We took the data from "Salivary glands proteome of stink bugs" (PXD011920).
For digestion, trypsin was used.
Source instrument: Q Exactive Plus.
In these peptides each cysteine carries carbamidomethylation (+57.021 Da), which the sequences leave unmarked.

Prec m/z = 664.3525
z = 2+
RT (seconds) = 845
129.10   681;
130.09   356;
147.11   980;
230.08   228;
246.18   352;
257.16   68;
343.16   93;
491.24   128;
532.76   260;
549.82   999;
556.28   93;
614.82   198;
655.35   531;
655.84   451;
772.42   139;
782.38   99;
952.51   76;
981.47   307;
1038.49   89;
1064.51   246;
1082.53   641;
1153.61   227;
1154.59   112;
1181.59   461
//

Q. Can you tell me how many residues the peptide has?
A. The peptide is 13 residues long.

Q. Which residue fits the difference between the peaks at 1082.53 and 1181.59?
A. The observed gap, 99.06, agrees with the residue mass of valine (V), 99.07.

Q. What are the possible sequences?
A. NDIGRPEAGATVK
Assignment confidence: 0.99

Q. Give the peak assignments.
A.
  549.82 y11(2+)
  147.11 y1
  129.10 y1-18
  1082.53 b11
  655.35 parent-18(2+)
  1181.59 b12
  655.84 parent-17(2+)
  130.09 y1-17
  246.18 y2
  981.47 b10
  532.76 b11-18(2+)
  1064.51 b11-18
  230.08 b2
  772.42 y8
  491.24 b10(2+)
  782.38 b7
  343.16 b3

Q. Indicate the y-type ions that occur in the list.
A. y1, y2, y8 and y11.